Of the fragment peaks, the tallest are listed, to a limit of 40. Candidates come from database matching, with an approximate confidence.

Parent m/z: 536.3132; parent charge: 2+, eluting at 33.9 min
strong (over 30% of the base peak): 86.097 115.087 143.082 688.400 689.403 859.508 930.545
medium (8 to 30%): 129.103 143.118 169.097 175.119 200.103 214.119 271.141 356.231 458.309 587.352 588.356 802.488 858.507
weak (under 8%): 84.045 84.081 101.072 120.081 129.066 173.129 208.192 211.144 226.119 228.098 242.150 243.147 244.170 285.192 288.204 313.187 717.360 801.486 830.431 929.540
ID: AAAGITEGLIR
Estimated confidence: high, 99%
Modified residues: none; Molecular formula: C46H82N14O15; Theoretical neutral mass: 1070.6084 Da; Precursor error: +3.2 ppm; Matched intensity: 54%; Neutral mass: 1070.612 Da; Order not shown by the fragments: G8-L9
Peak labels: 84.045 = immonium E-H2O | 86.097 = immonium L/I | 101.072 = int(AG-CO) | 115.087 = a_2 | 129.066 = int(AG) | 143.082 = b_2 | 175.119 = y_1 | 200.103 = int(AAG) | 214.119 = b_3 | 242.150 = int(AGI) | 243.147 = a_4 | 271.141 = b_4 | 288.204 = y_2 | 313.187 = int(AAGI) | 458.309 = y_4 | 587.352 = y_5 | 688.400 = y_6 | 801.486 = y_7 | 858.507 = y_8 | 929.540 = y_9

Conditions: Species of origin: Burkholderia sp. H5.7(2011). Recorded for this sample: strain: SRS-46; genome: SAMN08567954; material: cells; treatment: untreated (no uranium); dose: 0 µM uranium; time: 1 day; medium: 4 M medium with 0.04% yeast extract. Digestion protease: trypsin. The mass spectrometer used for acquisition was Q Exactive.